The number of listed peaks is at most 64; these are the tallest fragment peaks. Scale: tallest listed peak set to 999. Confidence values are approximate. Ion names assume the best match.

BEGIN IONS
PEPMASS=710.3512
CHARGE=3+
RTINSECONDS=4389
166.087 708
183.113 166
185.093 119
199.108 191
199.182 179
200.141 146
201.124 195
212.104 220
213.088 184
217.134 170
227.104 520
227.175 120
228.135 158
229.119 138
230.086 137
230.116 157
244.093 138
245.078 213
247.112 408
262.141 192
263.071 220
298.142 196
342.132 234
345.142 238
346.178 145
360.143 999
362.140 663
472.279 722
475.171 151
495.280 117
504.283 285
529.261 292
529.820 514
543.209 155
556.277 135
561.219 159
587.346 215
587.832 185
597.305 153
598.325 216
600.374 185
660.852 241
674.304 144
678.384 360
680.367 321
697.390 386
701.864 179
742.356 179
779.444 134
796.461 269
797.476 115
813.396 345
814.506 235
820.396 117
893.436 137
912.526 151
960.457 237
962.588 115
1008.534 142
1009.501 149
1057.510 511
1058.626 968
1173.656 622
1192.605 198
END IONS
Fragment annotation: y2-H2O (245.078); y3-H2O (342.132); y3 (360.143); y4 (475.171); b5 (598.325); b6-NH3 (680.367); b6 (697.390); b7 (796.461); b9-NH3 (1008.534)
Assignment: QLIDQVVQTALSETQDPED
Confidence: 0.90
Other possibilities: none
Formula: C89H145N23O37
Precursor mass error: +6.9 ppm

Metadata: Digestion was done with trypsin. Spectrometer: Orbitrap Fusion Lumos.